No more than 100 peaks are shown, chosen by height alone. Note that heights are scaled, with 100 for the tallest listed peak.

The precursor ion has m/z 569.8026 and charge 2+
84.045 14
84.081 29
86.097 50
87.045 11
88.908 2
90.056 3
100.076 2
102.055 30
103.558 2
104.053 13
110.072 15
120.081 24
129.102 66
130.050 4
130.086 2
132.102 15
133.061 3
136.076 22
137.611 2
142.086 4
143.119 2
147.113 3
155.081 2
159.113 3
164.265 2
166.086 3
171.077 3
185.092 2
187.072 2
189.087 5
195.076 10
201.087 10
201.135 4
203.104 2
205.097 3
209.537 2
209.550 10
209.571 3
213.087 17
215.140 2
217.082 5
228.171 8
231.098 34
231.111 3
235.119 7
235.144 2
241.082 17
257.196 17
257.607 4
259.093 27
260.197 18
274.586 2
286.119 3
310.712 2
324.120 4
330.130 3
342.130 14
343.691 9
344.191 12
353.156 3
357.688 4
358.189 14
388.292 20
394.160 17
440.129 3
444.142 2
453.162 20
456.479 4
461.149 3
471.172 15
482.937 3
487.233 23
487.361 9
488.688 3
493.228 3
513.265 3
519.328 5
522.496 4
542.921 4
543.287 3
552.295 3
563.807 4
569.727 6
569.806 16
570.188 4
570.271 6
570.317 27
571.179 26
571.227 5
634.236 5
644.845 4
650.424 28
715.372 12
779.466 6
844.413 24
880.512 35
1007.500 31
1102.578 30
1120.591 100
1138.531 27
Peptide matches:
1. EETEYVKKI (0.99)
Modified residues: none | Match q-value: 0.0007 | Source protein: Coiled-coil domain-containing protein 68 (CCDC68, Q9H2F9) | Protein positions: 32-40
Assignments: L/I immonium = 86.097, y7 = 880.512, a2 = 231.098, b8 = 1007.500, a1 = 102.055, K-NH3 immonium = 84.081, y5 = 650.424, b2 = 259.093, Y immonium = 136.076, y3 = 388.292, y2 = 260.197, int(TEY) = 394.160, b2-H2O = 241.082, precursor^2+ = 569.806, y1 = 132.102, b4-H2O = 471.172, E-H2O immonium = 84.045, b3-H2O = 342.130, y4 = 487.361, y6 = 779.466, b5-H2O = 634.236, int(YVKK) = 519.328, int(TEYV) = 493.228

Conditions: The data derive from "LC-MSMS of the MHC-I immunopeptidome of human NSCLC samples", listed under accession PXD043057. The sample under study is from Homo sapiens. Recorded for this sample: material: lung tumor tissue; clinical group: non-small cell lung carcinoma; extract: MHC class I immunoprecipitation (W6/32), eluted peptides. The spectra come from peptides that were not subjected to protease digestion. The peptides were measured on orbitrap.